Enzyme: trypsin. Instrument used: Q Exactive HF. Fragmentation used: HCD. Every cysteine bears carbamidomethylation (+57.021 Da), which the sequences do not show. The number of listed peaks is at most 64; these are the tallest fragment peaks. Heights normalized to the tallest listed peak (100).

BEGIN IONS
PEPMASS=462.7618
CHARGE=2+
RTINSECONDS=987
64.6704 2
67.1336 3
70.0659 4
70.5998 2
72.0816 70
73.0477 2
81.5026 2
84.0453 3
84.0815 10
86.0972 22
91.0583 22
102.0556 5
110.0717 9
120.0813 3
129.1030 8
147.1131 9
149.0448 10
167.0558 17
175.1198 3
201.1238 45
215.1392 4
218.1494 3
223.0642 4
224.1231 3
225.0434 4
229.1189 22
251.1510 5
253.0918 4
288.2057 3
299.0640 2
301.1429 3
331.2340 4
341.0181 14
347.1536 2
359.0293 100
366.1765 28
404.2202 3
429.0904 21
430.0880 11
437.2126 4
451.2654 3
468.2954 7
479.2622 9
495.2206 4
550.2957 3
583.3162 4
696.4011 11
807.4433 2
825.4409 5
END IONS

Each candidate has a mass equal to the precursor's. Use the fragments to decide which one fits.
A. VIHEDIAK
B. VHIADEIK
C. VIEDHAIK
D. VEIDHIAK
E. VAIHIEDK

Final answer: D, VEIDHIAK. The b and y ion matches total 5 for A, 2 for B, 5 for C, 8 for D and 2 for E.

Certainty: 0.99
What each peak is: 72.0816 is Imm-V; 84.0453 is Imm-E-H2O; 84.0815 is Imm-K-NH3; 86.0972 is Imm-L/I; 102.0556 is Imm-E; 110.0717 is Imm-H; 129.1030 is y1-H2O; 147.1131 is y1; 201.1238 is a2; 218.1494 is y2; 229.1189 is b2; 251.1510 is internal-HI; 253.0918 is internal-DH; 331.2340 is y3; 366.1765 is internal-IDH; 404.2202 is y7-H2O^2; 437.2126 is internal-DHIA; 451.2654 is y4-NH3; 468.2954 is y4; 479.2622 is internal-IDHI; 495.2206 is internal-EIDH; 583.3162 is y5; 696.4011 is y6; 807.4433 is y7-H2O; 825.4409 is y7